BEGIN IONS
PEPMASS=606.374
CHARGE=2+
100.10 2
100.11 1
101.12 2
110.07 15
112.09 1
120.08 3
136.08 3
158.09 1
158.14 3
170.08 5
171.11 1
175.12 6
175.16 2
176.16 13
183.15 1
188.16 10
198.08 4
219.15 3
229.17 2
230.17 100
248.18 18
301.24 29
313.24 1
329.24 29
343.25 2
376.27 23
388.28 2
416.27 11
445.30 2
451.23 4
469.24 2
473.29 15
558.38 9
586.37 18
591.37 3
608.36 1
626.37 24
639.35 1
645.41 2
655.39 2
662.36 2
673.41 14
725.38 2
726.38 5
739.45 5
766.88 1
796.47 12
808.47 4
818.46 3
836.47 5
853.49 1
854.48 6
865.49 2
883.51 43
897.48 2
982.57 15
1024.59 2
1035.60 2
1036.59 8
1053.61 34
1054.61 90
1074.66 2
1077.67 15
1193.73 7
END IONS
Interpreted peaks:
230.17 whole tag
883.51 y6+
329.24 b1+
301.24 a1+
626.37 y3+
376.27 y1+
586.37 b4+
473.29 b3+
673.41 b5+
796.47 y5+
416.27 b2+
558.38 a4+
836.47 b6+
739.45 y4+
808.47 a6+
136.08 immonium Y
818.46 b6-H2O+
388.28 a2+
865.49 y6-H2O+
645.41 a5+
655.39 b5-H2O+
445.30 a3+
608.36 y3-H2O+
Peptide candidates: {"(+229.16)-VSGLSYK(+229.16)": "99%"}
PTMs: a TMT 6/10/11-plex tag on the N-terminus and a TMT 6/10/11-plex tag on K7
Molecular formula: C50[13C]8H96N10[15N]2O15
Calculated mass: 1210.7327 Da
Matched intensity: 54%
Bonds covered: 6 of 6
Species: Nematostella vectensis
Precursor neutral mass: 1210.733 Da
Order not shown by the fragments: none

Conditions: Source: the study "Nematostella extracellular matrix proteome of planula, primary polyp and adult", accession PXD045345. The biological material was derived from Nematostella vectensis. Conditions of this sample: material: decellularized mesoglea (extracellular matrix). The proteins underwent trypsin digestion. MS instrument: Q Exactive.